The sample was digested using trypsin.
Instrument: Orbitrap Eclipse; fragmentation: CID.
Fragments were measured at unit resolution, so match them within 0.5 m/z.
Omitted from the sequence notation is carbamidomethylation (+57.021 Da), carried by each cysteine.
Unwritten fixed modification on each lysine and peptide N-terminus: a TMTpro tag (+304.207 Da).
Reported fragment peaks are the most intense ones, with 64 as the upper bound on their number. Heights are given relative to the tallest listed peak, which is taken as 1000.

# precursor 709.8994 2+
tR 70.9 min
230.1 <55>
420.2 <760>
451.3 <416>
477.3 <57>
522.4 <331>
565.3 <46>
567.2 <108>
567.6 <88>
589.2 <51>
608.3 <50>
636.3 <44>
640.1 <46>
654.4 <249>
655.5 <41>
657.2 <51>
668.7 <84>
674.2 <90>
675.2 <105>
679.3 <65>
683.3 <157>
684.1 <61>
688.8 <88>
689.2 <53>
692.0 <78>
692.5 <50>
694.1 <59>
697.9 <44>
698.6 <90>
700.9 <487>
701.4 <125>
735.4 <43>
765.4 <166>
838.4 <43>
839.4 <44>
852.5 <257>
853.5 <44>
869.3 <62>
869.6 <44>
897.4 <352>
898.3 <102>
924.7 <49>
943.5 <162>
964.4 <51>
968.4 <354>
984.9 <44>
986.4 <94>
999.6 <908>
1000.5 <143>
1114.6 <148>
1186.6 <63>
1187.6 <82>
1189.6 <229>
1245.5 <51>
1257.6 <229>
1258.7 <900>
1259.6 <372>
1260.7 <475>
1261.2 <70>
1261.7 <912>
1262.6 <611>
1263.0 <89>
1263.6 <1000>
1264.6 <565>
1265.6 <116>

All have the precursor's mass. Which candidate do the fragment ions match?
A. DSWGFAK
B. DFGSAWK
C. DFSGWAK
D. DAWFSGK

C, that is, DFSGWAK.

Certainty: very strong
Peaks accounted for:
b1 420.2
y1 451.3
y2 522.4
b2 567.2
b3-18 636.3
b3 654.4
b3 iso1 655.5
p-18^2 700.9
y4 765.4
y5 852.5
y5 iso1 853.5
b5 897.4
b5 iso1 898.3
b6 968.4
y6 999.6
y6 iso1 1000.5